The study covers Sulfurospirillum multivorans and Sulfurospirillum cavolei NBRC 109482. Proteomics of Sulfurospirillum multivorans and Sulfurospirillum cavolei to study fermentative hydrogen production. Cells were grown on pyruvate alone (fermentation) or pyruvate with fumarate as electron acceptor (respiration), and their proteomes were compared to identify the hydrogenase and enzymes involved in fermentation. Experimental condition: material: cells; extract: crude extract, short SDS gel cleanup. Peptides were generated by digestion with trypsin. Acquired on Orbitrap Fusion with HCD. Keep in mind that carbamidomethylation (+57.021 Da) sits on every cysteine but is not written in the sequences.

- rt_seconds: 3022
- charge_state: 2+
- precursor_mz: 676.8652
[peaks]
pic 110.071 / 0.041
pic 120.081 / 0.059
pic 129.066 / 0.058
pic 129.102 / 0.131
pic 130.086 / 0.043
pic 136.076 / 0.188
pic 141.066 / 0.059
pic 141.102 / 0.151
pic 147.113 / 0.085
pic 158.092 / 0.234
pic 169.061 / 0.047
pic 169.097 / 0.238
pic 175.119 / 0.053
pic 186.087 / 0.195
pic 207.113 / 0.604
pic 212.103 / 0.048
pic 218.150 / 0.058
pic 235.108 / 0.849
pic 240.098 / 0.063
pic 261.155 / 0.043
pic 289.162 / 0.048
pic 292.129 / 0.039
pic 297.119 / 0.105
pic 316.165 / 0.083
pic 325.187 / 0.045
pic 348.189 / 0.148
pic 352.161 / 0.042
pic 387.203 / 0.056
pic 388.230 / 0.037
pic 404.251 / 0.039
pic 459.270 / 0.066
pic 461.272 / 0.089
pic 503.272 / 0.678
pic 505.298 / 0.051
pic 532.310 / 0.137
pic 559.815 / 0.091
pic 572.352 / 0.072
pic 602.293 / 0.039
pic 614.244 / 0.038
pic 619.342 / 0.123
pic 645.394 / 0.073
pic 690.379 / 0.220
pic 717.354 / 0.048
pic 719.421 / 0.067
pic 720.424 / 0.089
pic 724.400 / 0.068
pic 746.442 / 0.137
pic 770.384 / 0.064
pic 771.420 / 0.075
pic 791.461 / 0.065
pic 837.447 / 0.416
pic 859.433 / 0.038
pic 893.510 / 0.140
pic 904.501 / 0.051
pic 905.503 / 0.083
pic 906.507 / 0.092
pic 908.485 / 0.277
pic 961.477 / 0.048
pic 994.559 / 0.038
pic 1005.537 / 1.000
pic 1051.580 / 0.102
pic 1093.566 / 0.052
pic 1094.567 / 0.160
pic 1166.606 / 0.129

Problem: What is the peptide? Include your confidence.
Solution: {"AYLPAFANTSVAK": "confident"}

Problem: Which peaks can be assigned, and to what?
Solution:
y10: 1005.537
b2: 235.108
y10++: 503.272
a2: 207.113
y8: 837.447
y9: 908.485
PA internal: 169.097
y7: 690.379
immonium Y: 136.076
PA-CO internal: 141.102
b3: 348.189
y1-H2O: 129.102
y6: 619.342
y11++: 559.815
y1: 147.113
PAF internal: 316.165
immonium F: 120.081
y2: 218.150
PAFA internal: 387.203
y5: 505.298
y1-NH3: 130.086
y4: 404.251
PAFANT internal: 602.293
Apparently also in the isolation window: NADGTFTIALSGGK (2+, m/z 676.35): b2 186.087, y3 261.155, y5 461.272, y6 532.310, y7 645.394, y8 746.442, y9 893.510, y10 994.559, y11 1051.580, y12 1166.606